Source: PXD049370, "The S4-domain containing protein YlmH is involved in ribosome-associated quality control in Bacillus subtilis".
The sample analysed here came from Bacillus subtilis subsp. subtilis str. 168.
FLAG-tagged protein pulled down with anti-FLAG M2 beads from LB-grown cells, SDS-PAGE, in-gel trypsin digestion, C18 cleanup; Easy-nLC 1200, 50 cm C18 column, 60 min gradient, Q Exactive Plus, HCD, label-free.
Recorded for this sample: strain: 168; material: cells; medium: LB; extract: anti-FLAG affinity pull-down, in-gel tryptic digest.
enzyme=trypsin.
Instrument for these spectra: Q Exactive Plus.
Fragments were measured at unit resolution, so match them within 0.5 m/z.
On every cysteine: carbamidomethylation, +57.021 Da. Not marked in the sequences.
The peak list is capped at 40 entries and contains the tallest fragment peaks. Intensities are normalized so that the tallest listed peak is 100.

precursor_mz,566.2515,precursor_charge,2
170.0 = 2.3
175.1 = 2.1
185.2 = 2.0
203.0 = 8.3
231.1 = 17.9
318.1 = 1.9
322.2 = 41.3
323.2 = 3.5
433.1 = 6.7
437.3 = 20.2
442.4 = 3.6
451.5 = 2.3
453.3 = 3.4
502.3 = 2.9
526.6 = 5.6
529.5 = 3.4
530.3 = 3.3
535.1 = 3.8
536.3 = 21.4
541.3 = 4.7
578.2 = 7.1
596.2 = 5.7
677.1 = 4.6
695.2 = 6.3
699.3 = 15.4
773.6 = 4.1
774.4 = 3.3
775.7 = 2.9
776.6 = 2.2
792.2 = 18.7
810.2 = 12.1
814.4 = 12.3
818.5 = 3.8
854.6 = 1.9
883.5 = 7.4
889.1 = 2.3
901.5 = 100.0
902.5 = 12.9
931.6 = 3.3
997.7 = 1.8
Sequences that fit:
* TESDYVDFR (prob. 99%)
PTMs: none
Chemical formula: C49H70N12O19
Calculated monoisotopic mass: 1130.4880 Da
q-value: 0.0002
Precursor neutral mass: 1130.488 Da
Order taken from the database: T1-E2
Annotated peaks: {"y1": 175.1, "a2": 203.0, "b2": 231.1, "b3": 318.1, "y2": 322.2, "b4": 433.1, "y3": 437.3, "y4": 536.3, "b5-H2O": 578.2, "b5": 596.2, "b6": 695.2, "y5": 699.3, "b7-H2O": 792.2, "b7": 810.2, "y6": 814.4, "y7-H2O": 883.5, "y7": 901.5, "y7 isotope": 902.5}